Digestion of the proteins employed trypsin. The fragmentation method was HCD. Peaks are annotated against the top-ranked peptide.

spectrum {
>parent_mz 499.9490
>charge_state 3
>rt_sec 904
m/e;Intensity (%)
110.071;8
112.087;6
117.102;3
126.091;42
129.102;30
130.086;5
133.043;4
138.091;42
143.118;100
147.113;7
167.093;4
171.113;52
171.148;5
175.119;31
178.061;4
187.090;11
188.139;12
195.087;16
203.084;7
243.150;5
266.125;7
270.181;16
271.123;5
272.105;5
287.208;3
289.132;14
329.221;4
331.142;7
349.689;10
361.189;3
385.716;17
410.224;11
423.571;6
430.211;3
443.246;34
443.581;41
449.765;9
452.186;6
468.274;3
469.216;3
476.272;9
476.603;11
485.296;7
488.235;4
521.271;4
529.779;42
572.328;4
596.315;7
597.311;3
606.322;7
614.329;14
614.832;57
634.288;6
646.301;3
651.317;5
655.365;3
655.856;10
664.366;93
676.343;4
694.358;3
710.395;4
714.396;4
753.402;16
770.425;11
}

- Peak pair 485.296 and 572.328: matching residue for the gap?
  Spacing 87.032 -> serine (S), residue mass 87.032.

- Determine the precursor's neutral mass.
  Neutral mass = 3 × (m/z − 1.00728) = 1496.825 Da.

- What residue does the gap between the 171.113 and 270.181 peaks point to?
  A difference of 99.068 is observed; it matches valine (V), residue mass 99.068.

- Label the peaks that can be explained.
  175.119 [y1], 485.296 [y4], 243.150 [y4++], 572.328 [y5], 770.425 [y7], 385.716 [y7++], 449.765 [y8++], 529.779 [y9++], 614.832 [y10++], 410.224 [y10+++], 664.366 [y11++], 443.246 [y11+++], 476.272 [y12+++], 171.113 [b2], 270.181 [b3], 655.365 [y6-H2O], 753.402 [y7-NH3], 521.271 [y9-NH3++], 606.322 [y10-NH3++], 655.856 [y11-NH3++], 710.395 [b6-H2O], 143.118 [a2], 289.132 [int(C(cam)K)], 331.142 [int(K(ac)C(cam))], 430.211 [int(VK(ac)C(cam))], 596.315 [int(PTSPGR)], 112.087 [imm(R-NH3)], 126.091 [imm(K(ac)-NH3)], 133.043 [imm(C(cam))], 443.581 [y11+++ 13C], 476.603 [y12+++ 13C]

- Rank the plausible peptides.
  AVVK(ac)C(cam)KPTSPGRR [confident]